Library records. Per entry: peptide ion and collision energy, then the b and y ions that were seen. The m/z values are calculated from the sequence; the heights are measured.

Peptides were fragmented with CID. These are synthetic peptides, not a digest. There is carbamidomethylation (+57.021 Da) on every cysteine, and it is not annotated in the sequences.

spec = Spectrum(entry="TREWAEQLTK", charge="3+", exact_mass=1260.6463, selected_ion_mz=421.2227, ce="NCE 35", peak_list=[(129.582, 4, "b2++"), (147.113, 8, "y1+"), (245.155, 6, "y4++"), (248.160, 23, "y2+"), (258.156, 8, "b2+"), (287.143, 21, "b4++"), (309.676, 18, "y5++"), (322.661, 100, "b5++"), (345.195, 22, "y6++"), (361.245, 29, "y3+"), (387.199, 73, "b3+"), (438.235, 3, "y7++"), (451.212, 28, "b7++"), (489.303, 59, "y4+"), (502.756, 3, "y8++"), (507.754, 34, "b8++"), (558.278, 35, "b9++"), (573.278, 20, "b4+"), (580.807, 2, "y9++"), (618.346, 88, "y5+"), (644.315, 30, "b5+"), (689.383, 14, "y6+"), (773.358, 5, "b6+"), (901.416, 4, "b7+")])

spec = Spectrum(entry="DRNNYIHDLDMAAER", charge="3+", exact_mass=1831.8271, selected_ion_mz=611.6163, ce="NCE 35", peak_list=[(175.119, 1, "y1+"), (272.135, 1, "b2+"), (304.162, 2, "y2+"), (332.146, 5, "b5++"), (375.199, 9, "y3+"), (386.178, 1, "b3+"), (446.236, 16, "y4+"), (457.217, 41, "b7++"), (500.221, 11, "b4+"), (514.731, 69, "b8++"), (529.240, 81, "y9++"), (571.273, 20, "b9++"), (577.276, 45, "y5+"), (585.782, 4, "y10++"), (628.786, 42, "b10++"), (663.284, 30, "b5+"), (667.314, 2, "y11++"), (692.303, 58, "y6+"), (694.307, 20, "b11++"), (724.335, 2, "y12++"), (729.825, 15, "b12++"), (765.344, 8, "b13++"), (776.369, 100, "b6+"), (781.357, 4, "y13++"), (805.387, 55, "y7+"), (829.865, 14, "b14++"), (913.427, 3, "b7+"), (920.414, 78, "y8+"), (1028.454, 1, "b8+"), (1057.473, 25, "y9+")])

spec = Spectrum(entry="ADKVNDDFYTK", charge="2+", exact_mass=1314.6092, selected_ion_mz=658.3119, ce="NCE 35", peak_list=[(248.160, 7, "y2+"), (315.166, 5, "b3+"), (411.224, 8, "y3+"), (414.235, 36, "b4+"), (528.278, 5, "b5+"), (558.292, 43, "y4+"), (565.280, 97, "y9++"), (585.259, 1, "b10++"), (622.793, 16, "y10++"), (643.305, 32, "b6+"), (673.319, 38, "y5+"), (758.332, 25, "b7+"), (788.346, 15, "y6+"), (902.389, 100, "y7+"), (905.400, 5, "b8+"), (1001.457, 72, "y8+"), (1068.463, 9, "b9+"), (1129.552, 2, "y9+"), (1169.511, 9, "b10+")])